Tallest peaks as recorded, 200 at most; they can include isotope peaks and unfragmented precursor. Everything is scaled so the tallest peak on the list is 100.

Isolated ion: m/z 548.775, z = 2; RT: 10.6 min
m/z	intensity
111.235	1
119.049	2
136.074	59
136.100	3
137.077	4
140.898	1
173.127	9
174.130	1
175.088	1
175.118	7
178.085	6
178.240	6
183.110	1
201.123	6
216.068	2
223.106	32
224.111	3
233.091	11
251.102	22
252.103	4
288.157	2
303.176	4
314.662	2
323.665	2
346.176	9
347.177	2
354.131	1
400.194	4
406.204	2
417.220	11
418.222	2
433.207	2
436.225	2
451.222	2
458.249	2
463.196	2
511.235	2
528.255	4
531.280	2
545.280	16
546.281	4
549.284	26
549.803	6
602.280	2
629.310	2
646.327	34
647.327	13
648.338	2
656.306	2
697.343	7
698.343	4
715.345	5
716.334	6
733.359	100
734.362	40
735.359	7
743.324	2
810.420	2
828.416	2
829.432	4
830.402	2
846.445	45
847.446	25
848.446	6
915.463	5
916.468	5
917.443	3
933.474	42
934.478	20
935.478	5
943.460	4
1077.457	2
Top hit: YSLSTQNQR 99%
Modifications: none; Explained intensity: 85%; Backbone bonds with an ion: 8 of 8
Peaks accounted for: 136.07 (immonium Y), 137.08 (immonium Y M+1), 173.13 (internal SL-CO), 174.13 (internal SL-CO M+1), 175.12 (y_1+), 201.12 (internal SL), 223.11 (a_2+), 224.11 (a_2+ M+1), 233.09 (b_2-H2O+), 251.10 (b_2+), 252.10 (b_2+ M+1), 288.16 (internal SLS), 303.18 (y_2+), 314.66 (y_5-H2O++), 323.67 (y_5++), 346.18 (b_3-H2O+), 347.18 (b_3-H2O+ M+1), 400.19 (y_3-NH3+), 417.22 (y_3+), 418.22 (y_3+ M+1), 433.21 (b_4-H2O+), 451.22 (b_4+), 528.26 (y_4-NH3+), 545.28 (y_4+), 546.28 (y_4+ M+1), 629.31 (y_5-NH3+), 646.33 (y_5+), 647.33 (y_5+ M+1), 715.35 (y_6-H2O+), 716.33 (y_6-NH3+), 733.36 (y_6+), 734.36 (y_6+ M+1), 735.36 (y_6+ M+2), 846.45 (y_7+), 847.45 (y_7+ M+1), 848.45 (y_7+ M+2), 915.46 (y_8-H2O+), 916.47 (y_8-H2O+ M+1), 933.47 (y_8+), 934.48 (y_8+ M+1), 935.48 (y_8+ M+2)

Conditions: Sample species: Pyropia haitanensis. Sample details: material: thalli; treatment: hydrated (control). Digestion enzyme: trypsin. MS2 spectra: HCD, acquired on Orbitrap Fusion Lumos.